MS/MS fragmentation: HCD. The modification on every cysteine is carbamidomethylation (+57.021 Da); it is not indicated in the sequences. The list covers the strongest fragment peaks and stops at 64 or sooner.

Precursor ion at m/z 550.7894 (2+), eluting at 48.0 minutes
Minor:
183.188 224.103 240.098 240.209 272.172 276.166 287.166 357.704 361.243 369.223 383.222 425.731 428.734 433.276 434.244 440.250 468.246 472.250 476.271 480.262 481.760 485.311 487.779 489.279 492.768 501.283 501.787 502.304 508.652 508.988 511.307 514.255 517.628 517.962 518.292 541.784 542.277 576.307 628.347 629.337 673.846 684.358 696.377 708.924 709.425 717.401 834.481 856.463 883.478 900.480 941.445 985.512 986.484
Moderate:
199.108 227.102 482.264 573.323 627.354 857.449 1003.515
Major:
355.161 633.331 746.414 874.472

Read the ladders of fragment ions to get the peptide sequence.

The 2+ precursor ion, m/z 550.7894, has neutral mass 1099.564 Da.

y series, reading in from the C-terminus, initial value water plus a proton (19.018):
y2 276.166: +257.148 = tentatively E + K, or R + T, order unknown
y4 489.279: +213.113 = tentatively G + R, or N + V, order unknown
y5 576.307: +87.028 = S
y6 633.331: +57.024 = G
y7 746.414: +113.083 = L/I
y8 874.472: +128.058 = Q
y9 1003.515: +129.043 = E
Spacing between the final y ion and MH+: 97.06 = P

Reading the b ions from the N-terminus, with a proton (1.007) as the start:
b2 227.102: +226.095 = tentatively E + P, order unknown
b3 355.161: +128.059 = Q
b4 468.246: +113.085 = L/I

Partial sequence: PEQLGS[213.113][257.148]. L stands for leucine or isoleucine, which have the same mass.

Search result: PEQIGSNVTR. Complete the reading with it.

- NV: calculated 213.111, observed 213.113
- TR: calculated 257.149, observed 257.148
Its calculated mass is 1099.562 Da, and the precursor gives 1099.564.

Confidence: 99%
Fragment matches: y_2 276.166, y_4 489.279, y_5 576.307, y_6 633.331, y_7 746.414, y_8 874.472, y_9 1003.515, b_2 227.102, b_3 355.161, b_4 468.246, y_4-NH3 472.250, y_8-H2O 856.463, y_8-NH3 857.449, y_8-H2O++ 428.734, y_9-H2O 985.512, y_9-NH3 986.484, a_2 199.108, a_4 440.250, p-H2O++ 541.784, p-NH3++ 542.277